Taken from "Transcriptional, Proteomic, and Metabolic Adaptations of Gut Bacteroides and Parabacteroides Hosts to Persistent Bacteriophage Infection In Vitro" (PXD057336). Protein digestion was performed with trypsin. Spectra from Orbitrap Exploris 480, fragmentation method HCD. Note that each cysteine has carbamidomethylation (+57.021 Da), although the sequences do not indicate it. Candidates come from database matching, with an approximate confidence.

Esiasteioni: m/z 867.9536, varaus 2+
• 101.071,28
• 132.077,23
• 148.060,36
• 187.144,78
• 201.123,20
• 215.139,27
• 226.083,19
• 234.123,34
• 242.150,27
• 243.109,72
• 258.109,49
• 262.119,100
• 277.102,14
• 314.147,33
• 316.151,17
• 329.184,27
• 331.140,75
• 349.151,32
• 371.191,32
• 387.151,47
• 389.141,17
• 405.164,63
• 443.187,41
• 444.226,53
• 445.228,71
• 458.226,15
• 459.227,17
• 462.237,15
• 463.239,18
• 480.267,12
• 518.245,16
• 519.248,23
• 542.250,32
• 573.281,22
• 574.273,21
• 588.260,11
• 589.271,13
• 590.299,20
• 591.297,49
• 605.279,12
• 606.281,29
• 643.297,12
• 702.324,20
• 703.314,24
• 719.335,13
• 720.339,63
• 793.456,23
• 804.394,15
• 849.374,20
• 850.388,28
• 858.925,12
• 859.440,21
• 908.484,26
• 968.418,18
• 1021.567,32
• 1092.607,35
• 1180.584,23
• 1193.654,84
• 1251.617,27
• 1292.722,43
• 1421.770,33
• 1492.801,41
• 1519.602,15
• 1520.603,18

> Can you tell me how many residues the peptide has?
15 amino acid residues.

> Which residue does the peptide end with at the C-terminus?
Lysine, i.e. K.

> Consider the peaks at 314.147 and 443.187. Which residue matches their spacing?
Gap 129.040: glutamate (E), residue mass 129.043.

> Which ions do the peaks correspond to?
y6	793.46
y7	908.48
y8	1021.57
y9	1092.61
y10	1193.65
y11	1292.72
y12	1421.77
y13	1492.80
b2	243.11
b3	314.15
b4	443.19
b2-NH3	226.08
parent-NH3²⁺	859.44
immonium Q	101.07

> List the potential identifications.
1. NQAEVTALDYDIVRK (0.99)

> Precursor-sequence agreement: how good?
Theoretical m/z = 867.9547, thus error = -1.2 ppm.

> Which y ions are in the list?
y6, y7, y8, y9, y10, y11, y12 and y13.